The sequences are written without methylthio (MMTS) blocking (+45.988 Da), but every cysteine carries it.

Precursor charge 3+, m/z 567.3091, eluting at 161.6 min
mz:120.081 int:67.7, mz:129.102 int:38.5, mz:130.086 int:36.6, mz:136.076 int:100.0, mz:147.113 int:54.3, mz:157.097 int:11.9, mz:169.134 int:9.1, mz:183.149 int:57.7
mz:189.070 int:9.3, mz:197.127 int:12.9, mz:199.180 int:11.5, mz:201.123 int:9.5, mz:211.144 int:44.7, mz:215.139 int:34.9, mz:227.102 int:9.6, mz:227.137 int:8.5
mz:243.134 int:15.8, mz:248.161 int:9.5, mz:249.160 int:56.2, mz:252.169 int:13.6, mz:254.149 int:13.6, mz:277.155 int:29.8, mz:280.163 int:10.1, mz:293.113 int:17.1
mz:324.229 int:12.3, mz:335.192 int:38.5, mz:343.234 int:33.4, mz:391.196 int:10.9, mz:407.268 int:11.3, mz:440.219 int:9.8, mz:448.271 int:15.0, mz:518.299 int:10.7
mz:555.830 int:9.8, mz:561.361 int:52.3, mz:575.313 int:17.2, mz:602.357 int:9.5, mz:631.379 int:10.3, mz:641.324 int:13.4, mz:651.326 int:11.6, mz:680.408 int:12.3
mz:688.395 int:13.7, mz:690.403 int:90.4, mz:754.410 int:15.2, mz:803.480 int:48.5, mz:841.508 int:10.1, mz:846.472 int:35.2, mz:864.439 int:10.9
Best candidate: YIYETNILELLSTK, probability 99%
Modified residues: none | Calculated mass: 1698.9080 Da | Intensity explained: 55% | Organism: Saccharomyces cerevisiae | Precursor neutral mass: 1698.905 Da | Residues the ladder does not order: Y1-I2, E4-I7
Annotated peaks: {"y1 +K": 147.11, "y2 +T": 248.16, "y3 +S": 335.19, "y4 +L": 448.27, "y5 +L": 561.36, "y6 +E": 690.40, "y7 +L": 803.48, "b2 +YI": 277.16, "b3 +Y": 440.22, "y1-H2O": 129.10, "y1-NH3": 130.09, "a2": 249.16, "int. LS": 201.12, "int. LE-CO": 215.14, "int. LE": 243.13, "int. YE": 293.11, "immonium Y": 136.08}

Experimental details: The sample was sourced from Saccharomyces cerevisiae. Sample details: material: whole cell lysate, affinity pulldown eluate; medium: YPD; time: mid-exponential phase. Protein cleavage by trypsin. Source instrument: Q Exactive.